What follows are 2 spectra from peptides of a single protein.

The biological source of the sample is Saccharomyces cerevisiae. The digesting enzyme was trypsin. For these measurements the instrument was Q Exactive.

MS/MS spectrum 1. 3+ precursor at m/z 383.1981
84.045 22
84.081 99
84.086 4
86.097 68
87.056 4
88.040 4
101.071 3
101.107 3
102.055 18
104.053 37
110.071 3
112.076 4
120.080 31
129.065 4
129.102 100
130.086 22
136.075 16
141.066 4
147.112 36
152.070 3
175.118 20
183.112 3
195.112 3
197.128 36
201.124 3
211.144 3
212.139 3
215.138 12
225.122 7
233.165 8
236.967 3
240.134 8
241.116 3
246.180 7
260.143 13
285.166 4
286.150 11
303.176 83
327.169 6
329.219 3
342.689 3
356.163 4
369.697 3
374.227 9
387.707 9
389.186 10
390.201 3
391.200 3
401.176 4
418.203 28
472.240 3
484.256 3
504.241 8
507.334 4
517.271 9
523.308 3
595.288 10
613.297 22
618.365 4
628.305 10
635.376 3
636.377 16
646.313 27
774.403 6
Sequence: ELMKEVDQR
Assignment confidence: very strong
Runners-up: none found
Interpreted peaks:
immonium E-H2O: 84.05
immonium K-NH3: 84.08
immonium L/I: 86.10
immonium D: 88.04
immonium Q: 101.07
immonium K: 101.11
a_1: 102.06
immonium M: 104.05
y_1: 175.12
a_2: 215.14
b_2-H2O: 225.12
internal-MK: 260.14
y_2-H2O: 285.17
y_2-NH3: 286.15
y_2: 303.18
b_3-H2O: 356.16
y_6²⁺: 387.71
internal-MKE: 389.19
y_3-NH3: 401.18
y_3: 418.20
internal-KEVD: 472.24
b_4-H2O: 484.26
y_4: 517.27
b_5-H2O: 613.30
y_5-H2O: 628.31
y_5: 646.31
y_6: 774.40

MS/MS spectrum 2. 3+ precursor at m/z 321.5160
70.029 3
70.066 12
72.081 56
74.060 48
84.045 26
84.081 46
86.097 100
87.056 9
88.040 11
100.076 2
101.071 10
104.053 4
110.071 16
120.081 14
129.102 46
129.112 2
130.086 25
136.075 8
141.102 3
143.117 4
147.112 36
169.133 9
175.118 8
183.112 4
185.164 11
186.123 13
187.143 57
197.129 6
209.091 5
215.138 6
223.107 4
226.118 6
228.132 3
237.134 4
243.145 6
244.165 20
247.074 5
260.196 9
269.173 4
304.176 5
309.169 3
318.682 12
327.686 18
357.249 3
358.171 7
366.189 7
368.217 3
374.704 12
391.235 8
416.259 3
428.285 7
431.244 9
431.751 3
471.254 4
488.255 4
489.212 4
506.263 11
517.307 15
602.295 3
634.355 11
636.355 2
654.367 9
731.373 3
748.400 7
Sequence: TLNKDMLK
Assignment confidence: very strong
Runners-up: none found
Interpreted peaks:
y_1²⁺: 74.06
immonium K-NH3: 84.08
immonium L/I: 86.10
immonium N: 87.06
immonium D: 88.04
immonium M: 104.05
y_1-H2O: 129.10
y_1-NH3: 130.09
y_1: 147.11
a_2: 187.14
b_2-H2O: 197.13
b_2: 215.14
internal-LN: 228.13
internal-NK: 243.15
internal-DM: 247.07
y_2: 260.20
y_5-NH3²⁺: 309.17
internal-NKD: 358.17
y_6-NH3²⁺: 366.19
y_6²⁺: 374.70
y_3: 391.24
y_7²⁺: 431.24
internal-LNKD: 471.25
y_4-H2O: 488.26
internal-NKDM: 489.21
y_4: 506.26
y_5: 634.36
y_6-NH3: 731.37
y_6: 748.40

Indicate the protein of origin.
Pleiotropic ABC efflux transporter of multiple drugs (PDR5, P33302).